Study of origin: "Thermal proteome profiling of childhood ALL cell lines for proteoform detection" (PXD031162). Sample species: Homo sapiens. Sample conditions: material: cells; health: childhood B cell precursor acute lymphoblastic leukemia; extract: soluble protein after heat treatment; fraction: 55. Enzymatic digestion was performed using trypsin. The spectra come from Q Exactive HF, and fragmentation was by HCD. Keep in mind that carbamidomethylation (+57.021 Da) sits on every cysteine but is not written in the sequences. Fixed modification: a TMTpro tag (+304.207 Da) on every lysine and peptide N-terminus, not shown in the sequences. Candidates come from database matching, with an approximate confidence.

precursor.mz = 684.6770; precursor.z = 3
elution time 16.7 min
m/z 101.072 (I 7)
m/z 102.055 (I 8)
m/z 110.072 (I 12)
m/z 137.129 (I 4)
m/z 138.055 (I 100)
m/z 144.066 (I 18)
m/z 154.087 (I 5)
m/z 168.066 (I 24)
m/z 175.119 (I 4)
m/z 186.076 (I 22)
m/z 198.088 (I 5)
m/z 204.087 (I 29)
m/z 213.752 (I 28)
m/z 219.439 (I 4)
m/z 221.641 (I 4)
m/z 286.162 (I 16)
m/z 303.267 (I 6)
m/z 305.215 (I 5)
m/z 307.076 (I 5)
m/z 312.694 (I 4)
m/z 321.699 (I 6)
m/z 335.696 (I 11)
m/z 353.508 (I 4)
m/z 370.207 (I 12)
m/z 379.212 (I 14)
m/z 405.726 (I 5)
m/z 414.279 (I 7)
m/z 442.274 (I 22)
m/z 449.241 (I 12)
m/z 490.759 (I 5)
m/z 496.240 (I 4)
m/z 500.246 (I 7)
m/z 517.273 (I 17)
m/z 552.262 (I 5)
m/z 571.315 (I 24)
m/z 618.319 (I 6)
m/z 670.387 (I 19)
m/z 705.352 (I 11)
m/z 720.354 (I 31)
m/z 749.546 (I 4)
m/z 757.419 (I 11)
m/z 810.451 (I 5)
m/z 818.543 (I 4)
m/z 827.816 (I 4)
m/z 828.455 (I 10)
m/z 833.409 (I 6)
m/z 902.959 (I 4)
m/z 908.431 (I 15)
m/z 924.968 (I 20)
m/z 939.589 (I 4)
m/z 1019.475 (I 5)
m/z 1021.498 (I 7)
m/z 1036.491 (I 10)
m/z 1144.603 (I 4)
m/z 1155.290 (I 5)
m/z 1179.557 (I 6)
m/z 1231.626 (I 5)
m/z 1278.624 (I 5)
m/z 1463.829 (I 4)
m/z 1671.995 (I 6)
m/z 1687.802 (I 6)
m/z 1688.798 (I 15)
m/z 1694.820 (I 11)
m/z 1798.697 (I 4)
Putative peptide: HEVSASTQSTPASSR and O-linked sugar of composition HexNAc1 (+203.079 Da), position not fixed by the fragments
Certainty: probable
Alternatives: none in contention
Measured neutral mass: 2051.009 Da
Fragment assignments: [(175.119, "y1+"), (517.273, "y5+"), (618.319, "y6+"), (705.352, "y7+"), (833.409, "y8+"), (1021.498, "y10+"), (1179.557, "y12+"), (1278.624, "y13+"), (442.274, "b1+"), (221.641, "b1++"), (571.315, "b2+"), (286.162, "b2++"), (670.387, "b3+"), (335.696, "b3++"), (757.419, "b4+"), (379.212, "b4++"), (828.455, "b5+"), (1144.603, "b8+"), (1231.626, "b9+"), (500.246, "y5-NH3+"), (370.207, "b4-H2O++"), (810.451, "b5-H2O+"), (405.726, "b5-H2O++"), (449.241, "b6-H2O++"), (414.279, "a1+"), (138.055, "HexNAc fragment oxonium"), (144.066, "HexNAc fragment oxonium"), (168.066, "HexNAc-2H2O oxonium"), (186.076, "HexNAc-H2O oxonium"), (204.087, "HexNAc oxonium"), (924.968, "Y0++"), (101.072, "Q immonium"), (102.055, "E immonium"), (110.072, "H immonium"), (305.215, "intact tag")]